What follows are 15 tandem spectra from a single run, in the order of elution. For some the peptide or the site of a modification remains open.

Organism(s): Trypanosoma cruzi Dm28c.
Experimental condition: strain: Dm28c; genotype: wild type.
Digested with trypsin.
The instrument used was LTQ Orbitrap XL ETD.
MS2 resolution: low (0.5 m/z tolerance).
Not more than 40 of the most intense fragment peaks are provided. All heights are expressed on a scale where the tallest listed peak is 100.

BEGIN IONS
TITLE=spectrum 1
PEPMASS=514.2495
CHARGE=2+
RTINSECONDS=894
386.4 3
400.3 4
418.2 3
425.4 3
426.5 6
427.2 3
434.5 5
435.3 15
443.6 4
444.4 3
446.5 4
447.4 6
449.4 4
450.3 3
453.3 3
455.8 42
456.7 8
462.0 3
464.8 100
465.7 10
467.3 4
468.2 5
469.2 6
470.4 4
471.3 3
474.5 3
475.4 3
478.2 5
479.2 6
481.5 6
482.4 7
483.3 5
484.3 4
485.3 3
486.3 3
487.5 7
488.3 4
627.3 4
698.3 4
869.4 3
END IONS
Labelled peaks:
627.3	y5+
698.3	y6+ +A
869.4	y8+ +GN
435.3	y8++
Proposed sequence: SAGNAQNTHK (prob. 0.75) or another sequence or form (prob. 0.25)

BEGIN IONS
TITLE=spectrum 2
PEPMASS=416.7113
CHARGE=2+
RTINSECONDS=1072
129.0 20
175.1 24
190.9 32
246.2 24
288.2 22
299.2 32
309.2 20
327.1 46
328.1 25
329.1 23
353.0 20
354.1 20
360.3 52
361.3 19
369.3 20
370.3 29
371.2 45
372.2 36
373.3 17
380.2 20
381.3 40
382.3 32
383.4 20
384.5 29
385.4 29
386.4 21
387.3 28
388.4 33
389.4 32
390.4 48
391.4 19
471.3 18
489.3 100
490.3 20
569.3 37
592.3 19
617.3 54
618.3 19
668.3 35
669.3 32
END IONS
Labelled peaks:
246.2	y2+ +VK
360.3	y3+ +N
489.3	y4+ +E
617.3	y6+ +GA
309.2	y6++
353.0	y7++ +S
129.0	y1-H2O+
471.3	y4-H2O+
569.3	b6-H2O+
668.3	b7-H2O+
490.3	y4+ isotope
618.3	y6+ isotope
Proposed sequence: QSGAENVK (prob. 0.90)
Calculated mass: 831.4086 Da
Error: -0.7 ppm

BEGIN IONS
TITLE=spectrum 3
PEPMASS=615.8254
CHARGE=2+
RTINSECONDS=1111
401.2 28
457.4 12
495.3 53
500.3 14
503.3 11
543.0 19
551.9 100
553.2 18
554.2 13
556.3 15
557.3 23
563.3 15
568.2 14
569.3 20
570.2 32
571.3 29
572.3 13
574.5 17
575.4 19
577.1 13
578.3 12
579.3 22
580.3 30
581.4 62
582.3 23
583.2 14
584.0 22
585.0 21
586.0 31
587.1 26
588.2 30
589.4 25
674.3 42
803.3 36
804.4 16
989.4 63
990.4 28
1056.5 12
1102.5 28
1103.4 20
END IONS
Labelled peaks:
503.3	y4+
674.3	y6+ +GN
803.3	y7+ +E
989.4	y9+ +GE
495.3	y9++
1102.5	y10+ +L
551.9	y10++
557.3	b5+
1056.5	b10+
804.4	y7+ isotope
990.4	y9+ isotope
1103.4	y10+ isotope
Proposed sequence: KLGEEGNKAER (prob. 0.50) or KIGEEGNKAER (prob. 0.50)
These differ only by I and L, which have the same mass.

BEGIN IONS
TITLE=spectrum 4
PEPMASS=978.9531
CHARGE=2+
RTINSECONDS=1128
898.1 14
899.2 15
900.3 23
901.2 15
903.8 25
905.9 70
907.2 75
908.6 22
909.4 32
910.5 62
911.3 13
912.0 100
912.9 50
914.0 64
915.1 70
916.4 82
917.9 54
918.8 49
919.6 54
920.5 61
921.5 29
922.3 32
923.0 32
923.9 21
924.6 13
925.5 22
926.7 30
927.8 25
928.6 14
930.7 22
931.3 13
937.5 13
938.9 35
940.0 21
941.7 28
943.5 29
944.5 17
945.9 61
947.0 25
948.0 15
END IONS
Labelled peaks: none made
Proposed sequence: unknown

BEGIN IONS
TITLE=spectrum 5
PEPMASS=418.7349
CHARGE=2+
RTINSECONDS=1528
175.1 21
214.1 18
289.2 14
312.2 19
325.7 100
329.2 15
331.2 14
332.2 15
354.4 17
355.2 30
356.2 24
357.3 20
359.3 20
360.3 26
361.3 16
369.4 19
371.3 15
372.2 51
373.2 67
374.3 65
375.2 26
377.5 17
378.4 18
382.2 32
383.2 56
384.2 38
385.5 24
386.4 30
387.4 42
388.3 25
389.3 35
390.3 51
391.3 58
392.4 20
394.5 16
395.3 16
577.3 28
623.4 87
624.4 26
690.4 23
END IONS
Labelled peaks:
332.2	y3+ +KGK
623.4	y5+ +YQ
312.2	y5++
369.4	y6++ +N
214.1	b2+ +VN
690.4	b6+
359.3	b3-H2O+
360.3	b3-NH3+
624.4	y5+ isotope
Proposed sequence: VNYQKGK (prob. 0.45) or GRYAEIK (prob. 0.15) or another sequence or form (prob. 0.40)
More than one peptide fits the precursor and some of the fragments.

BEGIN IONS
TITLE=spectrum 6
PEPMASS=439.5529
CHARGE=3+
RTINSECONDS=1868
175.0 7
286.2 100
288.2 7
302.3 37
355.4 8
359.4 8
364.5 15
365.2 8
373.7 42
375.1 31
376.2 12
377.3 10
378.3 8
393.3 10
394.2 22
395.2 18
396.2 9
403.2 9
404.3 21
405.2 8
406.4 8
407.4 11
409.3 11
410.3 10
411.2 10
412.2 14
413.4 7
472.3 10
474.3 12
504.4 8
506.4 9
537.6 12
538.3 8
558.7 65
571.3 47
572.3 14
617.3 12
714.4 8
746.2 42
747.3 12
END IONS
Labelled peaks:
175.0	y1+ +R
288.2	y2+ +L
375.1	y3+ +S
474.3	y4+ +V
571.3	y5+ +P
286.2	y5++
617.3	b5+
746.2	b6+ +E
373.7	b6++
506.4	b9-H2O++
376.2	y3+ isotope
572.3	y5+ isotope
747.3	b6+ isotope
Proposed sequence: SRDEEEPVSLR (prob. 0.99)
Calculated mass: 1315.6368 Da
Error: +0.0 ppm

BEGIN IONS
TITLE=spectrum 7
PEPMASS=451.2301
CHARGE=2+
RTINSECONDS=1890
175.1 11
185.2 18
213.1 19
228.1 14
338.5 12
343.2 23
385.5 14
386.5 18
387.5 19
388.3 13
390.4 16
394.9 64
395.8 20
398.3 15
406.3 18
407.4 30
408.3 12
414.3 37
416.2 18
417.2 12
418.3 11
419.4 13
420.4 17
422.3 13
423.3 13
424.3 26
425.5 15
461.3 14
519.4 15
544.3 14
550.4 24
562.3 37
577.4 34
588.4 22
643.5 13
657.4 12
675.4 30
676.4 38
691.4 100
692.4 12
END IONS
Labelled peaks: none made
Proposed sequence: not identified

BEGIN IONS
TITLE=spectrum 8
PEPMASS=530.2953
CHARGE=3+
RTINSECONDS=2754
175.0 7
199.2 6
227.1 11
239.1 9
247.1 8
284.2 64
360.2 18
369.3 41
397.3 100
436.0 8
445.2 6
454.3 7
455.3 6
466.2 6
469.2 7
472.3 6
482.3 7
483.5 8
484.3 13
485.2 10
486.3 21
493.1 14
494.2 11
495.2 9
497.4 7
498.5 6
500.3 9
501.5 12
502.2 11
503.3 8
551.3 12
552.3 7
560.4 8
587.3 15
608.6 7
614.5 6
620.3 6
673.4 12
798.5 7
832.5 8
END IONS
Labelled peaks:
175.0	y1+ +R
587.3	y5+
445.2	b8++
469.2	y4-NH3+
486.3	y4+ or y9++
Proposed sequence: DYNKPAVTLTTIPR (prob. 0.35) or another sequence or form (prob. 0.65)

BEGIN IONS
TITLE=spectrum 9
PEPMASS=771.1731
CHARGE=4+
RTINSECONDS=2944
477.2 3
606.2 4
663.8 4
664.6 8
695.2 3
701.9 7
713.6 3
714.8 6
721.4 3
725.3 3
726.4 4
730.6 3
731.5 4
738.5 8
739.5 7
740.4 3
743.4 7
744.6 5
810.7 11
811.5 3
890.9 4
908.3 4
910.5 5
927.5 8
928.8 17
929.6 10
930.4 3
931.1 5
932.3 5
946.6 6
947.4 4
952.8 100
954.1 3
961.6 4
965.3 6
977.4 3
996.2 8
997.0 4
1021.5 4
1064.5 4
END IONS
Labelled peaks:
743.4	y7+
927.5	y9+ +PS
931.1	y18++
810.7	y23+++
928.8	y27+++
952.8	y28+++ +A
1021.5	b20++
726.4	y7-NH3+
961.6	b10-NH3+
Proposed sequence: LLAGGQLPLDDKGNQATHVIIPSTSLASHK (prob. 0.90)
Calculated mass: 3080.6618 Da
Error: +0.5 ppm

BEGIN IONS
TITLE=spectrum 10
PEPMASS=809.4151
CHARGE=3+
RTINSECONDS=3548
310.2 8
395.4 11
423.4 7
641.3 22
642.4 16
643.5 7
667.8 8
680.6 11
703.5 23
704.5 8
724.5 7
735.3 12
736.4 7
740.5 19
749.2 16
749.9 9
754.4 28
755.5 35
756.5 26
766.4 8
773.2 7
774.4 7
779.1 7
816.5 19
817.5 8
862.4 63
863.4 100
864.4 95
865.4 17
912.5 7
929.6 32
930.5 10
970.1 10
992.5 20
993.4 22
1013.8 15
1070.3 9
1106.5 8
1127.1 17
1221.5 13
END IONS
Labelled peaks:
703.5	y6+
816.5	y7+ +I
929.6	y8+ +L
766.4	y20+++
749.2	b13++
862.4	b15++ +LI
970.1	b17++ +NT
1013.8	b18++ +S
1070.3	b19++ +L
912.5	y8-NH3+
740.5	b13-H2O++
704.5	y6+ isotope
817.5	y7+ isotope
930.5	y8+ isotope
Proposed sequence: EQTQHLESLC[Carbamidomethyl]DGVLINTSLLR (prob. 0.45) or EQTQHLESLC[Carbamidomethyl]DGVLLNTSLLR (prob. 0.45)
These differ only by I and L, which have the same mass.

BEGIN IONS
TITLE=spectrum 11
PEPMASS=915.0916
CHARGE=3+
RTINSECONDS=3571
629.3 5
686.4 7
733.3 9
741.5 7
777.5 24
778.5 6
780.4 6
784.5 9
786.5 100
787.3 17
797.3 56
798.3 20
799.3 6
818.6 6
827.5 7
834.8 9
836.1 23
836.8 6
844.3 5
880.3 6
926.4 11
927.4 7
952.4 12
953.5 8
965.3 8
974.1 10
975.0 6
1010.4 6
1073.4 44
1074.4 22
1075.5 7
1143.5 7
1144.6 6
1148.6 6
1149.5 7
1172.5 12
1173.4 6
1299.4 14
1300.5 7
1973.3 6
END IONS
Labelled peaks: none made
Proposed sequence: not identified

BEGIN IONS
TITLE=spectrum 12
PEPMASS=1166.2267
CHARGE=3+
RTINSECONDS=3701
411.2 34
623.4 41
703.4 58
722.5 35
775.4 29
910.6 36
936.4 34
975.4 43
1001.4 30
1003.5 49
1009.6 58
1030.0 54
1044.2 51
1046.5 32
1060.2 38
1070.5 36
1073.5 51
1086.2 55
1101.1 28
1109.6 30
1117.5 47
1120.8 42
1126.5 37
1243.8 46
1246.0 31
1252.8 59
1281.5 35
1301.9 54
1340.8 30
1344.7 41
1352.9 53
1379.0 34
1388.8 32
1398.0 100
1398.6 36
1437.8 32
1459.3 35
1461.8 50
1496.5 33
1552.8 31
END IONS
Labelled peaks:
703.4	y6+
1552.8	y13+
910.6	y16++ +PAV
1009.6	y18++ +PT
1073.5	y19++ +K
1117.5	y20++ +S
1252.8	y23++ +AAE
1352.9	y25++ +TV
1437.8	y27++ +VA
411.2	b4+
623.4	b6+ +PD
722.5	b7+ +V
1340.8	b26++
1398.0	b27++ +I
1001.4	y18-NH3++
775.4	b8-H2O+
1030.0	b21++ or y29+++
Proposed sequence: [Gln->pyro-Glu]-QMPAPDVATVAAESKPTPAVNENYTDIPVSNMR (prob. 0.90)
Calculated mass: 3495.6650 Da
Error: -1.9 ppm

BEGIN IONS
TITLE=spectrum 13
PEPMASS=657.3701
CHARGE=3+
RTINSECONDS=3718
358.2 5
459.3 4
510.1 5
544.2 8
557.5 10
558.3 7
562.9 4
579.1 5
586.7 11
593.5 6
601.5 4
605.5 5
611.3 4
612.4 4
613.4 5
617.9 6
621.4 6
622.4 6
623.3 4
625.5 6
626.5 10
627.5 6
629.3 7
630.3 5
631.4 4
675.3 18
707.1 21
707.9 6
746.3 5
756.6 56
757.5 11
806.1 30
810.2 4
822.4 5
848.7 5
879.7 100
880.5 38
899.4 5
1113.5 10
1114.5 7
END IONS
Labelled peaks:
707.1	y12++
756.6	y13++ +V
806.1	y14++ +V
879.7	y15++ +F
586.7	y15+++
459.3	b4+
848.7	b15++
Proposed sequence: VLFVVEDADEVIRPLQK (prob. 0.90)
Calculated mass: 1969.0884 Da
Error: +0.0 ppm

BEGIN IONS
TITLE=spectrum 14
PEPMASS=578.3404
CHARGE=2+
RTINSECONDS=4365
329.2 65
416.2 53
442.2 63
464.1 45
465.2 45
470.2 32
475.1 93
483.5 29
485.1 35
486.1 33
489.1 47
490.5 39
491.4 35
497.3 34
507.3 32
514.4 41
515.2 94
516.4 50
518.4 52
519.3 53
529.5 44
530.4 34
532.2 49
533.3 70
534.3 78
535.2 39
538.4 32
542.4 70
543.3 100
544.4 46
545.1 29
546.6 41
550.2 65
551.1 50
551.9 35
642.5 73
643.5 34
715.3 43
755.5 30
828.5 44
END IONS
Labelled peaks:
529.5	y4+
642.5	y5+ +L
514.4	b5+
755.5	y6+ or b7+
643.5	y5+ isotope
Proposed sequence: DAVDLLQILR (prob. 0.65) or another sequence or form (prob. 0.35)

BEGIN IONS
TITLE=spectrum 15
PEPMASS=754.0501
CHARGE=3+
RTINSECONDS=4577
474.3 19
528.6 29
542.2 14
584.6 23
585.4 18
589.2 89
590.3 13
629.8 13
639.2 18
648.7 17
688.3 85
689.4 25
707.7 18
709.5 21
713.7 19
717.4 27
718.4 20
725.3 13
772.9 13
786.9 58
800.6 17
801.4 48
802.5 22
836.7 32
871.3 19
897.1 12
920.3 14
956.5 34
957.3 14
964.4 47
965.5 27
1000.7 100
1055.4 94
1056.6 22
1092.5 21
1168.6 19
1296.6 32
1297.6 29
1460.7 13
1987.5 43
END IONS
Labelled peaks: none made
Proposed sequence: unknown